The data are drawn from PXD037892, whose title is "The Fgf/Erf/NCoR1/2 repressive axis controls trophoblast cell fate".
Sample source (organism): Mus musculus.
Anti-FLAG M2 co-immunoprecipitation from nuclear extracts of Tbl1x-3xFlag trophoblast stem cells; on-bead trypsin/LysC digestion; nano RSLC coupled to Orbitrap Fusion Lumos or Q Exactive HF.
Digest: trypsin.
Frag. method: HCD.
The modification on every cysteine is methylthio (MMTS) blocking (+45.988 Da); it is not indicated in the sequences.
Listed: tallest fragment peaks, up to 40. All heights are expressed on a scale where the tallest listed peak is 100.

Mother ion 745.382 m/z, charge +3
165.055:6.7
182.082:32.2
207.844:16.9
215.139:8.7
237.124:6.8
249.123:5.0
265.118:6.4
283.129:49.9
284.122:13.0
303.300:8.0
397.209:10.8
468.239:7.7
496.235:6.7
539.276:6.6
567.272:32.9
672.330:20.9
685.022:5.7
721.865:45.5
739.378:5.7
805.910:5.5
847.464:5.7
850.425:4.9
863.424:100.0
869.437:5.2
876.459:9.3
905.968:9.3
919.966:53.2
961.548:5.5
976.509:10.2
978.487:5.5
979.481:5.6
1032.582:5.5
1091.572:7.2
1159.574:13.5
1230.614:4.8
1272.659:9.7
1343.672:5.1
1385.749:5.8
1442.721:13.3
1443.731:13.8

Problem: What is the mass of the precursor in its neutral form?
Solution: 2233.124 Da = 3 × (m/z − 1.00728).

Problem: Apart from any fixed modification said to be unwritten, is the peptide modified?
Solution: None.

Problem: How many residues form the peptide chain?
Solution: Length: 20 residues.

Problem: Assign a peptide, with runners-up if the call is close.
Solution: MLNHAPSVQIHDVPADLLTY (prob. 99%)

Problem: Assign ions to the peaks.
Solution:
b16++ 863.424
b17++ 919.966
y2 283.129
b13++ 721.865
b5 567.272
y1 182.082
b12++ 672.330
b13 M+1 1443.731
b13 1442.721
PAD internal 284.122
PADL internal 397.209
b18++ 976.509
LT internal 215.139
a4 468.239
b10 1091.572
b4 496.235
a5 539.276
y2-H2O 265.118
precursor-H2O+++ 739.378
b9 M+1 979.481
b15++ 805.910
b9 978.487
b8 850.425

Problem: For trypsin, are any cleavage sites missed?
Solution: None were missed.

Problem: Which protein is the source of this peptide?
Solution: Histone deacetylase 3 (Hdac3, O88895), residues 368 to 387.

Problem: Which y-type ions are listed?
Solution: y1 and y2.